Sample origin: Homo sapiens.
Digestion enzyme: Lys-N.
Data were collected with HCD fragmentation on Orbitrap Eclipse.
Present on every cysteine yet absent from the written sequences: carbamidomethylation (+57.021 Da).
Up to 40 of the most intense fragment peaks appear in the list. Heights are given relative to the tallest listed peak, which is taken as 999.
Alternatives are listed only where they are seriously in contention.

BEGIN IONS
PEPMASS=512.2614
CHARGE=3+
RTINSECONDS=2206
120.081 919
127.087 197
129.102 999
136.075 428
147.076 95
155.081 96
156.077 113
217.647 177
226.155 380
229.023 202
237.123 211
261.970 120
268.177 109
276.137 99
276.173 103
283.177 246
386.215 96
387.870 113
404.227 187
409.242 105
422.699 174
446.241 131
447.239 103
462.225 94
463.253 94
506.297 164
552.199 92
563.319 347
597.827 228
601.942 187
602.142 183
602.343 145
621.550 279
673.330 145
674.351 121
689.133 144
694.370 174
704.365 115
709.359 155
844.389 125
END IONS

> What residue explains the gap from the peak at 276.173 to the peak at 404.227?
Measured gap 128.054 versus residue mass 128.059: a match to glutamine (Q).

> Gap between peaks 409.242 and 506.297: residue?
The gap equals 97.055 and corresponds to proline (P), which has a residue mass of 97.053.

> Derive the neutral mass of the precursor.
1533.762 Da, from (m/z − 1.00728) × 3.

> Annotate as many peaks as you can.
409.242 (y3 +KYV); 506.297 (y4 +P); 563.319 (y5 +G); 276.173 (b2 +KF); 404.227 (b3 +Q); 673.330 (b6 +GPD); 844.389 (b8 +NG); 422.699 (b8++); 709.359 (b13++); 674.351 (y6-NH3); 386.215 (b3-H2O); 283.177 (int GPK); 446.241 (int GPKY); 120.081 (immonium F); 136.075 (immonium Y)

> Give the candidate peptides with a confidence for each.
KFQGPDNGQGPKYV (prob. 0.99)

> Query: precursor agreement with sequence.
Theoretical m/z = 512.2598, thus error = +3.1 ppm.

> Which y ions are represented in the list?
y3, y4 and y5.

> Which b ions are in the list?
b2, b3, b6, b8 and b13.

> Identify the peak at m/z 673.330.
m/z 673.330, ion b6, the first 6 residues (KFQGPD), charge 1+.